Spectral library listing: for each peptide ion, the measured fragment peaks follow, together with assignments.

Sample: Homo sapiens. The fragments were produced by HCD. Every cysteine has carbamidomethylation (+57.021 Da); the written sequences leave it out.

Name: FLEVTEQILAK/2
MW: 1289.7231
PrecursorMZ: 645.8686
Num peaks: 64
101.0714 77 imm. Q
102.0553 109 imm. E
104.0530 73
110.0713 172
120.0809 958 imm. F
129.1022 354 y1-H2O
130.0655 28
130.0864 132 y1-NH3
136.0756 170
143.1179 31
144.0809 76
147.1128 279 y1
157.1331 87 internal LA-CO
159.0918 86
169.1334 28
171.1124 30
173.1287 82
175.1189 98
183.1130 82
185.1281 97 internal LA
185.1653 63
201.0863 60
201.1232 123 y2-NH3
203.1026 32 internal TE-CO
215.1390 75 internal LE-CO
218.1497 108 y2
226.1189 30
230.1137 27
231.0969 84 internal TE
233.1645 999 a2
242.1501 29 internal QI
243.1337 107 internal LE
244.1660 26
245.0946 72
247.1100 62
258.1447 79
261.1593 493 b2
263.1379 26
276.1540 31
331.2335 95 y3
347.1908 69
358.2076 101
359.1547 86 internal TEQ
390.2024 210 b3
444.3179 32 y4
472.2433 72 internal TEQI
561.2842 26
571.3104 25
572.3731 65 y5
587.2646 29
603.6182 67
604.2788 29
609.6189 35
647.8382 28
700.3605 30
701.4210 25 y6
795.4199 28
802.4671 340 y7
901.5339 191 y8
924.4624 30
1012.5566 28
1030.5781 326 y9
1032.5759 33
1044.5221 66
Posterior probability: 0.99